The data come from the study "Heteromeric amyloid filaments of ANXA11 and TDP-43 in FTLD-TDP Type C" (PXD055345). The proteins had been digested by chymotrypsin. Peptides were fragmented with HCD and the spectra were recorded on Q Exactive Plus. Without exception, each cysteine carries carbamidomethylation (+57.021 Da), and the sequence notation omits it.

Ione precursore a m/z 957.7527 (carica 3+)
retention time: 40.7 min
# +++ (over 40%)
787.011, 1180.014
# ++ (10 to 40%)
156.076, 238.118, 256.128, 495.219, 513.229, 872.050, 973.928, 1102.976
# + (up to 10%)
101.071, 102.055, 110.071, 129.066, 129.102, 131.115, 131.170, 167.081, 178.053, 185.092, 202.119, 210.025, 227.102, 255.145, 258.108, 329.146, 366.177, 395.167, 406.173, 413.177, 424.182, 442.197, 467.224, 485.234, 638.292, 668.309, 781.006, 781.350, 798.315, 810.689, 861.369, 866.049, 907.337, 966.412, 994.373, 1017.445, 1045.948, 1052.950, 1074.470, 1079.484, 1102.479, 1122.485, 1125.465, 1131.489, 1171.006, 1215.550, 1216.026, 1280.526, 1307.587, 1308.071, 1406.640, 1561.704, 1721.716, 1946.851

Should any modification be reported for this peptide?
No modifications to list.

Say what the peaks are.
mz,ion
156.076,y1 +H
255.145,y2 +V
907.337,y8
994.373,y9 +S
1280.526,y12 +GTK
1561.704,y15 +PAL
1721.716,y16 +C
861.369,y16++
1946.851,y19 +PGA
973.928,y19++
1017.445,y20++ +S
1045.948,y21++ +G
1074.470,y22++ +G
1102.976,y23++ +G
1131.489,y24++ +G
1180.014,y25++ +P
1215.550,y26++ +A
1307.587,y28++ +PS
872.050,y28+++
129.066,b2 +GA
258.108,b3 +E
442.197,b5 +PS
513.229,b6 +A
781.350,b10
1079.484,b14
1171.006,y25-H2O++
424.182,b5-H2O
495.219,b6-H2O
101.071,a2
485.234,a6
167.081,internal PS-H2O
185.092,internal PS
227.102,internal EP
238.118,internal PSA-H2O
256.128,internal PSA
413.177,internal PGGGGS
467.224,internal PSAPGG
102.055,immonium E
110.071,immonium H

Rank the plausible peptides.
1. GAEPSAPGGGGSPGACPALGTKSCSSSCAVH, secure